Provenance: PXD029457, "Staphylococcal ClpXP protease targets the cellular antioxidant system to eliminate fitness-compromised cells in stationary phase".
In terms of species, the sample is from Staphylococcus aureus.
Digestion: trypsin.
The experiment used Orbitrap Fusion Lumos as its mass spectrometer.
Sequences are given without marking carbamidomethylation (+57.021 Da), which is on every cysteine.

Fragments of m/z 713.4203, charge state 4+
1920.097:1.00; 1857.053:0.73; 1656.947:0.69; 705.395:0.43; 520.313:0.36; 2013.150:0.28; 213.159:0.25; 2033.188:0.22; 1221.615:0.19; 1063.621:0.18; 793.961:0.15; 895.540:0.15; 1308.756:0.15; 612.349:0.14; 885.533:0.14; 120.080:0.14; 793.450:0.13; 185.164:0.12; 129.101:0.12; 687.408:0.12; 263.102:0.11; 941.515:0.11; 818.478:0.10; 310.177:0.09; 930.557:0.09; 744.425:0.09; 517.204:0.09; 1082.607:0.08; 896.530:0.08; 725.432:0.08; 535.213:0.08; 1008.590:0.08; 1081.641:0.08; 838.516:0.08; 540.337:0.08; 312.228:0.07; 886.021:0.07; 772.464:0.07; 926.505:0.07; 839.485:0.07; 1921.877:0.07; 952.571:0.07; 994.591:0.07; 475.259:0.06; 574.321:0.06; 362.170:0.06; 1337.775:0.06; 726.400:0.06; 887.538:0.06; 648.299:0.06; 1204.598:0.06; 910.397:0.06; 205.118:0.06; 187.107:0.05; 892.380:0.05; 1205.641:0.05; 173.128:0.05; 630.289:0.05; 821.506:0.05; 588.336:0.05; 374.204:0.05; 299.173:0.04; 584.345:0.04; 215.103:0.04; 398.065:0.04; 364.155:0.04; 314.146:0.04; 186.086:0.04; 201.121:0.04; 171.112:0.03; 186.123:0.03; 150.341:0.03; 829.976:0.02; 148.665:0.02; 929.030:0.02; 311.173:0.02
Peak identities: 310.177: y_2 +YK; 520.313: y_4 +PL; 705.395: y_6 +GQ; 818.478: y_7 +L; 793.450: y_15++; 1656.947: y_16 +A; 1857.053: y_18 +SI; 929.030: y_18++; 2013.150: y_20 +GV; 1063.621: y_21++ +L; 186.123: b_2 +GK; 612.349: b_7; 725.432: b_8 +I; 838.516: b_9 +L; 895.540: b_10 +G; 994.591: b_11 +V; 1081.641: b_12 +S; 1920.097: b_21; 2033.188: b_22 +L; 129.101: y_1-H2O; 1008.590: b_22-NH3++; 171.112: int. LG; 186.086: int. AN; 187.107: int. VS; 299.173: int. NAI; 314.146: int. GANA
Peptide matches: {"GKLGANAILGVSIAVARAAADLLGQPLYK": "very high"}
Modified residues: none
Theoretical neutral mass: 2849.6491 Da
Explained intensity: 58%
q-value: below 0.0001
Observed mass: 2849.652 Da
Residues whose order the peaks leave open: G1-K2, L3-A7, V15-D21, G24-Q25, P26-L27, Y28-K29